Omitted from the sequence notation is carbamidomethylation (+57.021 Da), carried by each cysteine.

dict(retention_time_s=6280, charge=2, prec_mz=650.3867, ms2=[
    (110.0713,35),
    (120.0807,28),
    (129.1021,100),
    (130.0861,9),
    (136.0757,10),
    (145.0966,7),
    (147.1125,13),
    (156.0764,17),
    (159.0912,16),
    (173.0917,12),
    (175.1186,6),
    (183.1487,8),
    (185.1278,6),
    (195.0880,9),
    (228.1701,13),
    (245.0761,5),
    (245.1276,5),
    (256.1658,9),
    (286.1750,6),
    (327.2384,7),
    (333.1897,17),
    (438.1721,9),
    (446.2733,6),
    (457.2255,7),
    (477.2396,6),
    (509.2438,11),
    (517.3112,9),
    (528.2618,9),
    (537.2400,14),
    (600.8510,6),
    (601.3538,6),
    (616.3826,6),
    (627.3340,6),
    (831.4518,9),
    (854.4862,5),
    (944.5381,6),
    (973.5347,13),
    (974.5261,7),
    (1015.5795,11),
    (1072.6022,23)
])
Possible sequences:
- VKVDEIVALWK, 99%
Calculated monoisotopic mass: 1298.7598 Da
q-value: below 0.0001
Source protein: SPTA (MEDL_68691, A0A8S3VPY6)
Residues: 685-695
Precursor neutral mass: 1298.759 Da
Labelled peaks: y1-H2O+ (129.1021), y1-NH3+ (130.0861), y1+ (147.1125), imm W (159.0912), b2+ (228.1701), b3+ (327.2384), y2+ (333.1897), y3+ (446.2733), int. VDEI (457.2255), y4+ (517.3112), y10++ (600.8510), y10++ isotope (601.3538), y5+ (616.3826), y8+ (973.5347), y9+ (1072.6022)
Probable co-eluting peptide: TAIAIDTIINQK/2 at m/z 650.88, with b2+ (173.0917), b3+ (286.1750), y7+ (831.4518), y8+ (944.5381), y9+ (1015.5795)

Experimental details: Material from Mytilus edulis was analysed. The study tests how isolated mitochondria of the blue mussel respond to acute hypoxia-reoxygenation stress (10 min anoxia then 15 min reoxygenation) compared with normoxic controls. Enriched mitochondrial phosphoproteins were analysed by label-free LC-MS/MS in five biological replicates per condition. The sample: material: digestive gland mitochondria; extract: phosphoprotein enrichment; treatment: normoxic control. The proteins underwent trypsin digestion. Instrument for these spectra: Q Exactive.